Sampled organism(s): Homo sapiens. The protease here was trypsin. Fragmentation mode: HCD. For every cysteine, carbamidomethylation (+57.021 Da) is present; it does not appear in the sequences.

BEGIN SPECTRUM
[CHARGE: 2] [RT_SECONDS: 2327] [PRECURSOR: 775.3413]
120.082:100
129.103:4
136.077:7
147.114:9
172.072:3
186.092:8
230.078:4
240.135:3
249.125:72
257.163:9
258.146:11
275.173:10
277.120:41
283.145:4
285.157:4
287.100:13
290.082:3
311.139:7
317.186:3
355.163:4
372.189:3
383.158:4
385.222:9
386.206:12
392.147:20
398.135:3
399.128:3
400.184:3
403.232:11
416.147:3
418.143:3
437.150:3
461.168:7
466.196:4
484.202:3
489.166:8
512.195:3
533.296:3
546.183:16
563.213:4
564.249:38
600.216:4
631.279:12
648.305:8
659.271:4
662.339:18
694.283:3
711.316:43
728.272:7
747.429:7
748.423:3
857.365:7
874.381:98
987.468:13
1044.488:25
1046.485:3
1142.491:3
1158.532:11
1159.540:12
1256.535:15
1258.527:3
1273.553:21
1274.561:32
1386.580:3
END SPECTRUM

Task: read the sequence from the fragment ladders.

The neutral mass is 1548.668 Da for the 2+ precursor at m/z 775.3413.

y series, C-terminal residue first, counted from water plus a proton (19.018):
y1 147.114: +128.096 = K
y2 275.173: +128.059 = Q
y4 564.249: +289.076 = tentatively C(+57.02) + E, order unknown
y5 711.316: +147.067 = F
y6 874.381: +163.065 = Y
y7 987.468: +113.087 = L/I
y8 1044.488: +57.020 = G
y9 1158.532: +114.044 = N
y10 1273.553: +115.021 = D
From the last y ion to the whole peptide (MH+): 276.12 = tentatively E + F, order unknown

b series (read from the N-terminus; start 1.007, a proton):
b2 277.120: +276.113 = tentatively E + F, order unknown
b3 392.147: +115.027 = D
b5 563.213: +171.066 = tentatively G + N, order unknown

Together the steps give [276.113]DNGLYF[289.076]QK, with each open stretch written as its mass. L stands for leucine or isoleucine, which have the same mass.

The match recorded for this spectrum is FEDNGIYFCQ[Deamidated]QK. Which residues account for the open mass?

FE weighs 276.111, for the gap of 276.113.
C[Carbamidomethyl]Q[Deamidated] weighs 289.073, for the gap of 289.076.
Calculated mass 1548.655 Da; observed 1548.668 Da.

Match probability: 99%
Ions assigned: 147.114 = y1 +K | 275.173 = y2 +Q | 564.249 = y4 +CQ[Deamidated] | 711.316 = y5 +F | 874.381 = y6 +Y | 987.468 = y7 +I | 1044.488 = y8 +G | 1158.532 = y9 +N | 1273.553 = y10 +D | 277.120 = b2 +FE | 392.147 = b3 +D | 563.213 = b5 +NG | 129.103 = y1-H2O | 257.163 = y2-H2O | 258.146 = y2-NH3 | 386.206 = y3-H2O | 694.283 = y5-NH3 | 1256.535 = y10-NH3 | 489.166 = b4-NH3 | 546.183 = b5-NH3 | 659.271 = b6-NH3 | 249.125 = a2 | 172.072 = NG internal | 230.078 = DN internal | 283.145 = YF-CO internal | 285.157 = NGI internal | 287.100 = DNG internal | 290.082 = CQ[Deamidated] internal | 311.139 = YF internal | 400.184 = DNGI internal | 418.143 = CQ[Deamidated]Q internal | 437.150 = FCQ[Deamidated] internal | 600.216 = YFCQ[Deamidated] internal | 120.082 = Imm-F | 136.077 = Imm-Y | 1159.540 = y9 M+1 | 1274.561 = y10 M+1